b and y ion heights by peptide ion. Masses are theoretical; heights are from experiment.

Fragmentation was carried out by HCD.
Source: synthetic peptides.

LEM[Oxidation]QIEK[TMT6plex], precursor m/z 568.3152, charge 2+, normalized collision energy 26
243.1339 / 12 b2
376.2757 / 30 y1
390.1693 / 17 b3
447.2518 / 62 y5^2
505.3183 / 100 y2
511.7731 / 5 y6^2
518.2279 / 22 b4
618.4024 / 45 y3
631.3120 / 15 b5
746.4610 / 29 y4
760.3546 / 2 b6
893.4964 / 9 y5

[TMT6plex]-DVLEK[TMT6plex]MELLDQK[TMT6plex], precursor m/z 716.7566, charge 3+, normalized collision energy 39
345.1971 / 52 b1
376.2757 / 29 y1
444.2656 / 28 b2
504.3343 / 100 y2
522.3287 / 22 b5^2
557.3496 / 18 b3
587.8489 / 21 b6^2
619.3613 / 32 y3
652.3702 / 67 b7^2
686.3922 / 24 b4
708.9123 / 38 b8^2
731.9388 / 16 y8^2
732.4453 / 34 y4
765.4543 / 15 b9^2
796.4601 / 9 y9^2
822.9678 / 55 b10^2
845.5294 / 17 y5
853.0021 / 9 y10^2
886.9971 / 6 b11^2
902.5364 / 11 y11^2
974.5720 / 9 y6
1043.6501 / 2 b5
1105.6124 / 7 y7
1174.6906 / 1 b6
1303.7332 / 3 b7
1416.8173 / 2 b8

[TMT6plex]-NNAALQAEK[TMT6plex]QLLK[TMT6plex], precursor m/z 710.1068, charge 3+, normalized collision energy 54
344.2131 / 64 b1
376.2757 / 49 y1
458.2561 / 100 b2
489.3598 / 17 y2
529.2932 / 93 b3
600.3303 / 85 b4
602.4438 / 8 y3
713.4144 / 29 b5
841.4730 / 12 b6
912.5101 / 4 b7
1041.5526 / 5 b8

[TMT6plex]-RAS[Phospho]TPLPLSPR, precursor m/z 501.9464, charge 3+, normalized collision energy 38
175.1190 / 12 y1
193.6393 / 10 b1^2
229.1579 / 5 b2^2
272.1717 / 8 y2
285.1739 / 22 y5^2
312.6570 / 6 b3^2
341.7159 / 2 y6^2
359.2037 / 12 y3
386.2713 / 2 b1
411.7072 / 1 b5^2
457.3084 / 100 b2
468.2493 / 8 b6^2
472.2878 / 13 y4
569.3406 / 81 y5
682.4246 / 6 y6
779.4774 / 29 y7
880.5251 / 4 y8

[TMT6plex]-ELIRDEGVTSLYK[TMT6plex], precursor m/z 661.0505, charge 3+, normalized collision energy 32
270.1732 / 2 y2^2
326.7152 / 3 y3^2
359.2128 / 16 b1
371.2447 / 14 b4^2
376.2757 / 53 y1
420.7551 / 2 y5^2
428.7581 / 52 b5^2
472.2969 / 10 b2
493.2794 / 66 b6^2
521.7902 / 14 b7^2
539.3391 / 100 y2
571.3243 / 26 b8^2
585.3809 / 12 b3
621.8482 / 29 b9^2
652.4232 / 34 y3
665.3642 / 36 b10^2
698.8853 / 7 y10^2
721.9062 / 41 b11^2
739.4551 / 47 y4
741.4821 / 2 b4
755.4274 / 9 y11^2
803.4379 / 21 b12^2
811.9694 / 26 y12^2
840.5028 / 45 y5
856.5090 / 3 b5
939.5712 / 3 y6
985.5516 / 2 b6
996.5927 / 28 y7
1042.5730 / 3 b7
1125.6353 / 14 y8
1141.6415 / 7 b8
1240.6622 / 5 y9
1242.6891 / 3 b9
1329.7212 / 3 b10
1442.8052 / 3 b11
1605.8685 / 2 b12

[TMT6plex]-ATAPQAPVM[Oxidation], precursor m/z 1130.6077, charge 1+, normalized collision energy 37
166.0532 / 11 y1
265.1216 / 6 y2
301.2073 / 31 b1
362.1744 / 29 y3
402.2550 / 69 b2
433.2115 / 12 y4
473.2921 / 100 b3
570.3448 / 13 b4
658.3229 / 5 y6
698.4034 / 81 b5
769.4406 / 50 b6
965.5618 / 3 b8

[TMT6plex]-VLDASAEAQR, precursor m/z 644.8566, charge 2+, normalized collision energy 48
175.1190 / 100 y1
303.1775 / 12 y2
329.2386 / 64 b1
331.1668 / 3 y6^2
374.2146 / 47 y3
442.3227 / 21 b2
503.2572 / 5 y4
557.3496 / 74 b3
574.2944 / 7 y5
628.3867 / 29 b4
661.3264 / 5 y6
715.4188 / 36 b5
732.3635 / 50 y7
786.4559 / 14 b6
847.3904 / 7 y8
915.4985 / 10 b7
960.4745 / 7 y9

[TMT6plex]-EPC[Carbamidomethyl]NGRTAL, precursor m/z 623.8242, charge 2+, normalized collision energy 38
132.1019 / 4 y1
203.1390 / 7 y2
304.1867 / 2 y3
359.2128 / 94 b1
444.7214 / 6 y8^2
456.2656 / 3 b2
460.2878 / 2 y4
472.2345 / 24 b6^2
517.3093 / 5 y5
522.7584 / 6 b7^2
558.2769 / 10 b8^2
616.2962 / 13 b3
631.3522 / 5 y6
730.3391 / 11 b4
787.3606 / 8 b5
791.3829 / 5 y7
888.4356 / 100 y8

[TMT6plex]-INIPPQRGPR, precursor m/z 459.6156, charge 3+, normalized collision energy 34
175.1190 / 15 y1
243.1508 / 2 y4^2
272.1717 / 2 y2
307.1801 / 2 y5^2
329.1932 / 13 y3
343.2543 / 10 b1
355.7065 / 2 y6^2
404.2328 / 35 y7^2
457.2972 / 100 b2
460.7749 / 5 y8^2
485.2943 / 1 y4
517.7963 / 20 y9^2
524.8269 / 9 b7^2
553.3376 / 5 b8^2
570.3813 / 71 b3
601.8640 / 9 b9^2
613.3528 / 2 y5
710.4056 / 8 y6
807.4584 / 8 y7